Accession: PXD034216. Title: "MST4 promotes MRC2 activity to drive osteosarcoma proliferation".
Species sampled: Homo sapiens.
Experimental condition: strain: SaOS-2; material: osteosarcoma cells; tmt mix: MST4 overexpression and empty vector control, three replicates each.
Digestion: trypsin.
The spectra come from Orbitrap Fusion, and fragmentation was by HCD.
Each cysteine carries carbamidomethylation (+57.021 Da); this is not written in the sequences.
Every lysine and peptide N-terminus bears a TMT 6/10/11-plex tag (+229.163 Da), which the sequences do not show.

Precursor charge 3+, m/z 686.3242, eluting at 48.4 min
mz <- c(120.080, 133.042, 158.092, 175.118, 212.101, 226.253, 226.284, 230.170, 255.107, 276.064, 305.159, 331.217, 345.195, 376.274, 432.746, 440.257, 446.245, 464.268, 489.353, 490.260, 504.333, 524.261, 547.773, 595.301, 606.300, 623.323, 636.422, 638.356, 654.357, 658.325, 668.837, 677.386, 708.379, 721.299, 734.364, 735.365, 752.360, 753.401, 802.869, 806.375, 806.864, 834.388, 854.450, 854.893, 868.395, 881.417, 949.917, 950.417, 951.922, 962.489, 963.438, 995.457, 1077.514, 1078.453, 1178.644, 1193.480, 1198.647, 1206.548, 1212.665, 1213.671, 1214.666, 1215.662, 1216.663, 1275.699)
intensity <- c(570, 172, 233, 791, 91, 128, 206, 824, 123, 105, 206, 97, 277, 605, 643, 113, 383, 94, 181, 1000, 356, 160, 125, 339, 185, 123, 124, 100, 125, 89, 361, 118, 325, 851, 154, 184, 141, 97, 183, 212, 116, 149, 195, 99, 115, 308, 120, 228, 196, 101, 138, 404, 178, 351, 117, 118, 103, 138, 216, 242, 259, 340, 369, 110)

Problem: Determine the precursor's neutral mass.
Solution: 2055.951 Da, where the mass equals 3 times (m/z − 1.00728).

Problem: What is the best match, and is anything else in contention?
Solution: TDCDIEDDRLAAMFR, probability 0.99

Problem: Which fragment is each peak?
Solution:
175.118,y1
524.261,y4
595.301,y5
708.379,y6
432.746,y7^2
490.260,y8^2
547.773,y9^2
668.837,y11^2
806.375,y13^2
331.217,b1
446.245,b2
721.299,b4
834.388,b5
963.438,b6
1078.453,b7
1193.480,b8
802.869,b12^2
868.395,b13^2
158.092,y1-NH3
305.159,y2-NH3
962.489,y8-NH3
1077.514,y9-NH3
1206.548,y10-NH3
276.064,internal-DC
120.080,imm. F
133.042,imm. C(cam)
230.170,tag ion

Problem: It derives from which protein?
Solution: Acetyl-CoA carboxylase 1 (ACACA, Q13085), residues 1295 to 1309.

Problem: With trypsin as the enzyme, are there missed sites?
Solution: Count: 1. Location: after R9.

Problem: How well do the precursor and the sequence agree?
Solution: The theoretical m/z is 686.3258, which gives an error of -2.4 ppm.